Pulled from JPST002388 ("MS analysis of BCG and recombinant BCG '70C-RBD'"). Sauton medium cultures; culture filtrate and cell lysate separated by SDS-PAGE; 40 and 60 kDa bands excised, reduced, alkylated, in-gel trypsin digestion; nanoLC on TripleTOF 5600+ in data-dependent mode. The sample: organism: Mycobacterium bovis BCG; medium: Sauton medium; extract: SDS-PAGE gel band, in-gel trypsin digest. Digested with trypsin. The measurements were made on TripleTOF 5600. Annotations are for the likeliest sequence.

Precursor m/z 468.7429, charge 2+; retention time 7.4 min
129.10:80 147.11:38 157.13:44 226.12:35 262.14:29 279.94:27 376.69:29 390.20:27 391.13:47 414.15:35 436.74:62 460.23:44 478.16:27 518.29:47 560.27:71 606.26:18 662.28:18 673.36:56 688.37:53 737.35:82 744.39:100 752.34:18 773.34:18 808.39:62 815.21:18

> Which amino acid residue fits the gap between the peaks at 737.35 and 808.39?
Subtraction gives 71.04, which matches the residue mass of alanine (A) (71.04).

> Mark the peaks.
147.11 -> y1 | 262.14 -> y2 | 390.20 -> y4 | 737.35 -> y7 | 808.39 -> y8 | 560.27 -> y6-CH4SO | 606.26 -> y6-H2O | 744.39 -> y8-CH4SO | 773.34 -> b8-NH3 | 436.74 -> p-CH4SO^2+ | 460.23 -> p-NH3^2+ | 391.13 -> int M(+15.99)GAD

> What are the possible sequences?
- KALSM(+15.99)GADK, 99%

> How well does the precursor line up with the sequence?
The error is -3.6 ppm relative to the theoretical m/z of 468.7446.

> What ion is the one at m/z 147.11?
The signal at m/z 147.11 corresponds to y1, namely the last residue (K), charge 1+.

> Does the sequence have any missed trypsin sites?
1 missed, following K1.

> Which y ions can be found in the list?
y1, y2, y4, y7 and y8.